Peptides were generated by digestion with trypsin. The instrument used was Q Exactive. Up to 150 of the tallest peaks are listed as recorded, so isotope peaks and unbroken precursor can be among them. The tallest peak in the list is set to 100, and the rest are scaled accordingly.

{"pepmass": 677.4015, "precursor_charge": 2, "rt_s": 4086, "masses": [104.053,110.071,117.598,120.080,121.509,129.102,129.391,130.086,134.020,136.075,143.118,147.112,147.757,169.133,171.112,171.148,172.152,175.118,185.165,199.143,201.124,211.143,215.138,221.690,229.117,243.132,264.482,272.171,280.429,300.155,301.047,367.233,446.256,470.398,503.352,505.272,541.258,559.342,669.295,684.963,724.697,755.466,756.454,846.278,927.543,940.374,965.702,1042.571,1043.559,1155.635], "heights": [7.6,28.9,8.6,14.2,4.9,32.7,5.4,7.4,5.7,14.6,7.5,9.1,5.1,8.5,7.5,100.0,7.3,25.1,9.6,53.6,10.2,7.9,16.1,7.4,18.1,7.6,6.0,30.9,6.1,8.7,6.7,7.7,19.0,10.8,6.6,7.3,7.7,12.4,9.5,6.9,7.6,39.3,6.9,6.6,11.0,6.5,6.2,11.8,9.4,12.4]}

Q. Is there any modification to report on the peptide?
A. Modifications to report: none.

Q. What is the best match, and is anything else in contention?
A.
#1 VVLDATPVLGLEK	0.99

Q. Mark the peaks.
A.
mz,ion
171.148,a2
199.143,b2
755.466,y7
129.102,y1-H2O
446.256,y4
559.342,y5
1042.571,y10
927.543,y9
147.112,y1
300.155,internal-LDA
367.233,internal-PVLG
130.086,y1-NH3
172.152,a2 isotope

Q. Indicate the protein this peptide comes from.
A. Molybdopterin molybdenumtransferase (moeA, A0A0K2GGH8), residues 19 to 31.

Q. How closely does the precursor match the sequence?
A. The mass error is -2.3 ppm, as the calculated m/z is 677.4030.

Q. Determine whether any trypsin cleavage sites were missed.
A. The peptide contains none.

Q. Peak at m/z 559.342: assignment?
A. The annotation at m/z 559.342 is y5, which stands for the last 5 residues (LGLEK), charge 1+.